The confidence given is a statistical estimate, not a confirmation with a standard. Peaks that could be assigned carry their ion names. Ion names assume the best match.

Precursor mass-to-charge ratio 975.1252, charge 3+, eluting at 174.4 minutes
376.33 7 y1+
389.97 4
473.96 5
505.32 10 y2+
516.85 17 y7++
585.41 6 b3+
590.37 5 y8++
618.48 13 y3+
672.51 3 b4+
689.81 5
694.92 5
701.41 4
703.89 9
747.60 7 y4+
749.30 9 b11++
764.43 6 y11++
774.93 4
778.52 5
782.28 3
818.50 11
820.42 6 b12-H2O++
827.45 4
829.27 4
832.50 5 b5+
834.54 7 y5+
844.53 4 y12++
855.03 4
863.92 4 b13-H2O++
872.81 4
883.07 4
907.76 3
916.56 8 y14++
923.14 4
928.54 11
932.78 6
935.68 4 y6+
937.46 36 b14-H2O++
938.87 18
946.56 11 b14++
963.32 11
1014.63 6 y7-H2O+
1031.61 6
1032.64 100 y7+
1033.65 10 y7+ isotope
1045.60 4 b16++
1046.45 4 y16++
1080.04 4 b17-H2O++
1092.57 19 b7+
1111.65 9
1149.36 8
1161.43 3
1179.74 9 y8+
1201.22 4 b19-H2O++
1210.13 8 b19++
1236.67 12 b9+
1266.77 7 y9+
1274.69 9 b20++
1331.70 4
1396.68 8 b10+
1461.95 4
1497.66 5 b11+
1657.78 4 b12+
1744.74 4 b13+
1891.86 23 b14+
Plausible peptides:
#1 (tmt)-LELSC(cam)MEGSC(cam)TC(cam)SFPTSELEK(tmt) 99%
Modified residues: a TMT 6/10/11-plex tag on the N-terminus, carbamidomethylation on C5, carbamidomethylation on C10, carbamidomethylation on C12 and a TMT 6/10/11-plex tag on K21
Calculated monoisotopic mass: 2922.3525 Da
Mass error: +0.4 ppm
Explained intensity: 72%
Cleavages seen: 16 of 20
Protein match: E3 ubiquitin-protein ligase RNF216 (RNF216, Q9NWF9)
Location: 555-575
Residues the ladder does not order: L1-L3, M6-E7, G8-S9

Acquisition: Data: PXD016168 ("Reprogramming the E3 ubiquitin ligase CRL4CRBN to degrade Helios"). This one is from Homo sapiens. Conditions of this sample: run type: fraction series; strain: Jurkat; material: cells; health: T-cell acute lymphoblastic leukemia cell line; time: 4 hours; tmt channels: vehicle (DMSO) x3, ALV1 1 µM, ALV2 1 µM; fraction: 14. The digestion used trypsin. How were the spectra acquired? On Orbitrap Fusion Lumos, using CID. Low-resolution MS/MS; allow 0.5 m/z on fragment masses.